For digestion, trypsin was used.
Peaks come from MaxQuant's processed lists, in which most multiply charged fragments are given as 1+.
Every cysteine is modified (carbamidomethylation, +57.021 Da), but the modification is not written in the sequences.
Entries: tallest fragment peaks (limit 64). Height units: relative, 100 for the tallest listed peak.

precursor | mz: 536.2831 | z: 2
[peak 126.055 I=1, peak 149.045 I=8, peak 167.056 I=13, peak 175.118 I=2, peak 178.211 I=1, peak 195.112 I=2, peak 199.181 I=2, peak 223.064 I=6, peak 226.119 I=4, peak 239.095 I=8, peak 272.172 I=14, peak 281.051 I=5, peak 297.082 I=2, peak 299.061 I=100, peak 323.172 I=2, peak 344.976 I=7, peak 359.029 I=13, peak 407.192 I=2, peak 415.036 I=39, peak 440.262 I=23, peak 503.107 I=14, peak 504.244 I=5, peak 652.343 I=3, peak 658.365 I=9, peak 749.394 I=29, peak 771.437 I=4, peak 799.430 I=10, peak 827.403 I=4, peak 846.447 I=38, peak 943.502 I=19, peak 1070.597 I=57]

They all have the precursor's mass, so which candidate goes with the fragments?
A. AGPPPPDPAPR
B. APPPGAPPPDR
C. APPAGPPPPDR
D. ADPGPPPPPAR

A (AGPPPPDPAPR). b and y ions matched to peaks: 9 for A, 2 for B, 1 for C and 2 for D.

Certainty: high
Peaks accounted for: y1 175.12, b3 226.12, y2 272.17, b4 323.17, internal PPPD 407.19, y4 440.26, internal PPPPD 504.24, y6 652.34, y7 749.39, y8 846.45, y9 943.50